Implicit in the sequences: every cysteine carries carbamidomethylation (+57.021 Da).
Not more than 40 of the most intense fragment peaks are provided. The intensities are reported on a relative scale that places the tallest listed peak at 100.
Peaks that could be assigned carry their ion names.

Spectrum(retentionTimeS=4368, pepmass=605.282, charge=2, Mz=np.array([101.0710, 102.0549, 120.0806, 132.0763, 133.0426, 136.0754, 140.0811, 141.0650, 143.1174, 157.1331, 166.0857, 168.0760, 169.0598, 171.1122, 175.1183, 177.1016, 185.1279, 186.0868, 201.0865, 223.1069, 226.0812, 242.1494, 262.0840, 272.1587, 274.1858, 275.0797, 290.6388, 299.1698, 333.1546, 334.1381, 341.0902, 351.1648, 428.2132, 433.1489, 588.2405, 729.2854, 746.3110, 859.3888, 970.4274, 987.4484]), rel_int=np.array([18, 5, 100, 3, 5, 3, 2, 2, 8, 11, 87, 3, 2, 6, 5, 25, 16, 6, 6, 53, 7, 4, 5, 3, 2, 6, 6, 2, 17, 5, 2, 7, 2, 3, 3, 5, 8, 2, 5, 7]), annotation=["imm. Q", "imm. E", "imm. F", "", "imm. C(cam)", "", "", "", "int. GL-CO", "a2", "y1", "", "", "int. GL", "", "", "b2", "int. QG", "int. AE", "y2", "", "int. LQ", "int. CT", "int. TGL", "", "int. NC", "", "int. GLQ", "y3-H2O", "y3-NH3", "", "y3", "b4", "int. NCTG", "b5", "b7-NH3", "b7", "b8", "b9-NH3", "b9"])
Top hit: LAENCTGLQGF (99%)
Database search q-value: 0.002; Observed mass: 1208.549 Da; Peptide ends: one end was not made by the enzyme

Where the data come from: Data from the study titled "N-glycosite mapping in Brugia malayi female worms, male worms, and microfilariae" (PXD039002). The sample was obtained from Brugia malayi. Recorded for this sample: material: whole worms; time: adult female; treatment: PNGase F deglycosylation in 18O water; extract: total tryptic peptides (no enrichment). The proteins were cleaved with trypsin. Acquisition details: instrument Q Exactive, fragmentation HCD.